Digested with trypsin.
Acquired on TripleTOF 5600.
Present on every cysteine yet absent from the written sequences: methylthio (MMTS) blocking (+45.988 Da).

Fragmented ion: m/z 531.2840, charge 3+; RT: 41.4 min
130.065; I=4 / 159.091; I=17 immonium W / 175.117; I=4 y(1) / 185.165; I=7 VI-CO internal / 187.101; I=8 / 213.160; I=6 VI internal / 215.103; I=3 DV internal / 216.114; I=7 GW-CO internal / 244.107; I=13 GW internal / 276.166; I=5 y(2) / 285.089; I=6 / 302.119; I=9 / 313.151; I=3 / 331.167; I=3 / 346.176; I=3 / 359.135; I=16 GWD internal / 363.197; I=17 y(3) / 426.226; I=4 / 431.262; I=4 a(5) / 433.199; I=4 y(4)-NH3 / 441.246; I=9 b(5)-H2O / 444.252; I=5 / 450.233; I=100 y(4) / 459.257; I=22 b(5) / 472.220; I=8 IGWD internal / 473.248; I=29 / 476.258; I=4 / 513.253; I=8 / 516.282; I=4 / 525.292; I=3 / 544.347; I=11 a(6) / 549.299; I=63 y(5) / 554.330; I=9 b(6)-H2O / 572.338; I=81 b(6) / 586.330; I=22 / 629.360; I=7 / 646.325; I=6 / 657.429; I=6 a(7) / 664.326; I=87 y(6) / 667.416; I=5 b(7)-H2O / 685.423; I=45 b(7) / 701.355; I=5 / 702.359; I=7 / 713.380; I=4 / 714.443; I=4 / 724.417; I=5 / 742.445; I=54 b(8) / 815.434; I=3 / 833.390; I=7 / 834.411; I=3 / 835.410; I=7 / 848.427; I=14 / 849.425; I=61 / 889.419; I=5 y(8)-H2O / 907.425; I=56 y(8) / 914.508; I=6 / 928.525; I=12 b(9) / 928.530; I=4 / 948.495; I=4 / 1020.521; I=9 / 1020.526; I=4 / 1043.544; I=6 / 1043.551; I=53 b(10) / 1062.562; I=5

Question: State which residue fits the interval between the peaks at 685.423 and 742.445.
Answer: Here the gap is 57.022, a match for glycine (G) with its residue mass of 57.021.

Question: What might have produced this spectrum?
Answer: KGSSVIIGWDVSSTR
ID confidence: firm
Not ruled out: none

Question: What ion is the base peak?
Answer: It is y(4) at m/z 450.233: the last 4 residues (SSTR), charge 1+.

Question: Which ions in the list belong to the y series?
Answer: y1, y2, y3, y4, y5, y6 and y8.

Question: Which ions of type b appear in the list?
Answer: b5, b6, b7, b8, b9 and b10.